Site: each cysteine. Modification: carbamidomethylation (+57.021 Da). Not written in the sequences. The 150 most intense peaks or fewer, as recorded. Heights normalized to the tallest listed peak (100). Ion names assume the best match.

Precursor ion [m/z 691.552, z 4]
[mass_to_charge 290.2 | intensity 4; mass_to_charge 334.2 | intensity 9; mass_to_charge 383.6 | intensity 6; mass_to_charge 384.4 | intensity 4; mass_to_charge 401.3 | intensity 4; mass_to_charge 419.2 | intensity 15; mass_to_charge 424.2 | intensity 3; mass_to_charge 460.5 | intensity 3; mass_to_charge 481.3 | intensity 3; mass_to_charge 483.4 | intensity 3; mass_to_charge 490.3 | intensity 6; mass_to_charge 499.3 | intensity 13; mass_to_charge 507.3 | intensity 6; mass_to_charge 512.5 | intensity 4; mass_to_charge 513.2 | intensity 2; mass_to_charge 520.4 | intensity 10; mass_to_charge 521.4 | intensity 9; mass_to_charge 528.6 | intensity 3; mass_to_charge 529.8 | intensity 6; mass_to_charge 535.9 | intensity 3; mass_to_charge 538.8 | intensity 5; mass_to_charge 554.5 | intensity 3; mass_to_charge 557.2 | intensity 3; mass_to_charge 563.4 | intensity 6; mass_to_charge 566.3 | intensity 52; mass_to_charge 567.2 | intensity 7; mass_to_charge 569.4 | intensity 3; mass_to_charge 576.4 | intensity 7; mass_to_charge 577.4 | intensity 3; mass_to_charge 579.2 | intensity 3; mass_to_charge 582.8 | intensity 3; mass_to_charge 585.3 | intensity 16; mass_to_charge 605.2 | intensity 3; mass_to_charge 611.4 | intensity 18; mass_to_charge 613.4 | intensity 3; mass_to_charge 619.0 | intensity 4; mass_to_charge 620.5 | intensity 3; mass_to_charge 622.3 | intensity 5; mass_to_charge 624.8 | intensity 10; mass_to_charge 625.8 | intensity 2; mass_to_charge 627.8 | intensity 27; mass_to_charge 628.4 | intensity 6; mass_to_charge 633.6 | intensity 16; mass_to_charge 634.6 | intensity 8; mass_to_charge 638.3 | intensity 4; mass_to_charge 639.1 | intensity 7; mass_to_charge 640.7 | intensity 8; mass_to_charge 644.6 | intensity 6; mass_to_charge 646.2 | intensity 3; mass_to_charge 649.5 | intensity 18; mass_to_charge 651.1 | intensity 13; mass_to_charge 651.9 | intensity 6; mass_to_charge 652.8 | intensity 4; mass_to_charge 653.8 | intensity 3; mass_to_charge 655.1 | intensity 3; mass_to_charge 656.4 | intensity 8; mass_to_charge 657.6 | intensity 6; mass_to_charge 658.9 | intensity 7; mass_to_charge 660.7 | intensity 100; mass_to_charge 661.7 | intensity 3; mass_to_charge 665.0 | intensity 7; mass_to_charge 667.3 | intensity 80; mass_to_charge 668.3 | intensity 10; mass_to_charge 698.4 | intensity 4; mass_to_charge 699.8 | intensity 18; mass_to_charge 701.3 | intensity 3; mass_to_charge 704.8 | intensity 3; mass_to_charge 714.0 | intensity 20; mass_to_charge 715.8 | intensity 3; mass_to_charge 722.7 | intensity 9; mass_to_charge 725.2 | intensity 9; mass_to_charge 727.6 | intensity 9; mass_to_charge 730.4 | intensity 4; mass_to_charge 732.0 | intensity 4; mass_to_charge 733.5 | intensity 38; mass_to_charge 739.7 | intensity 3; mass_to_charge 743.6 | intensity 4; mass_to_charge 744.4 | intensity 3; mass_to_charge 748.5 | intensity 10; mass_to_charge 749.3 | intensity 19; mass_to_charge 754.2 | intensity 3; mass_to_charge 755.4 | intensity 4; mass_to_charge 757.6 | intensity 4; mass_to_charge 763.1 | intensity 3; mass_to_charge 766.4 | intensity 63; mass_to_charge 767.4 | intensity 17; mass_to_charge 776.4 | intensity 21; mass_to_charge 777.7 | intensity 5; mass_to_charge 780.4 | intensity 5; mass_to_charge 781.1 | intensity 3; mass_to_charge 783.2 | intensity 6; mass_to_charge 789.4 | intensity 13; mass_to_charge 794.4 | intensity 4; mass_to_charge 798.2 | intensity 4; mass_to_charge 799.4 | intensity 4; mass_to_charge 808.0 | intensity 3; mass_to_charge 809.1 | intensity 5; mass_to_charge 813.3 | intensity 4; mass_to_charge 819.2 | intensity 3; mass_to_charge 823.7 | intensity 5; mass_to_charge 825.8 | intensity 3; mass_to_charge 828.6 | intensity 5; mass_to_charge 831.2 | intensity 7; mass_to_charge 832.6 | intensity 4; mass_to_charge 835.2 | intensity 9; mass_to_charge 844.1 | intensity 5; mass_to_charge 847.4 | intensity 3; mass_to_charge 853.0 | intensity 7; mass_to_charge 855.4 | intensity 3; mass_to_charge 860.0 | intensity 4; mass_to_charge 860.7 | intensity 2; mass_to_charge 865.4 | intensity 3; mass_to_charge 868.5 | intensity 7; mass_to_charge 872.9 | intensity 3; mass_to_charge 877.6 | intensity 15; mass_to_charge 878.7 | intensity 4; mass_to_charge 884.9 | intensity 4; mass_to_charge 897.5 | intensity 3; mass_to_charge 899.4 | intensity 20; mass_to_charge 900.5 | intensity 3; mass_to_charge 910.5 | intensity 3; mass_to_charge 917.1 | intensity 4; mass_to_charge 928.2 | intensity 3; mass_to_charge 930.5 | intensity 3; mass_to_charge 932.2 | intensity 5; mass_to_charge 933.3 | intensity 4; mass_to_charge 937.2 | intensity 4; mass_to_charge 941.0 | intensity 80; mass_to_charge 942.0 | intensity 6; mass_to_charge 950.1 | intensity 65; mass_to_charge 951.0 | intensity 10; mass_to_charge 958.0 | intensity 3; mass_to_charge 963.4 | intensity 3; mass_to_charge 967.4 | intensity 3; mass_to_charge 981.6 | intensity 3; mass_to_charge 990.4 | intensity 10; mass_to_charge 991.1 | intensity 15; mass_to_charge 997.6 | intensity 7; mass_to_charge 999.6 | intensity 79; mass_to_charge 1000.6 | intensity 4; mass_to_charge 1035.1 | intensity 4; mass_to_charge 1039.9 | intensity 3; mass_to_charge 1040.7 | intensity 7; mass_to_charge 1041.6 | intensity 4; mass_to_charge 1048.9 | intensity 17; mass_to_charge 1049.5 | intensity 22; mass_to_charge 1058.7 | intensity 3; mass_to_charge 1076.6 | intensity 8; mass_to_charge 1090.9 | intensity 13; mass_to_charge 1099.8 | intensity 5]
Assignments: 290.2 is y2, 419.2 is y3, 566.3 is y4, 667.3 is y5, 334.2 is y5^2, 766.4 is y6, 865.4 is y7, 831.2 is b7, 928.2 is b8, 585.3 is b10^2, 649.5 is b11^2, 714.0 is b12^2, 835.2 is b16^2, 899.4 is b17^2, 950.1 is b18^2, 999.6 is b19^2, 1048.9 is b20^2, 941.0 is b18-H2O^2, 990.4 is b19-H2O^2, 749.3 is b13^2 or y6-NH3, 567.2 is y4 13C, 668.3 is y5 13C, 767.4 is y6 13C
Proposed sequence: SCHGNCDPIQQEAGGGETVVTFEDR - very high, 99%
Mods: only the fixed ones
Formula: C111H171N35O44S2
Calculated mass: 2762.1661 Da
Intensity explained: 42%
Backbone bonds with an ion: 13 of 24
Protein: Voltage-dependent R-type calcium channel subunit alpha-1E (Cacna1e, Q61290)
Location: 888-912
Protein's organism: Mus musculus
Neutral mass: 2762.179 Da

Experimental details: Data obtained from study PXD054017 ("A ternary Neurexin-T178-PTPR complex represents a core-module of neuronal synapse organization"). Species listed for the study: Mus musculus and Rattus norvegicus. The sample: material: brain membrane fraction; treatment: affinity purification with anti-CAC1E; method: Orbitrap Elite, CID top10. Protease: trypsin. Fragmentation was done with CID. Fragments were measured at unit resolution, so match them within 0.5 m/z.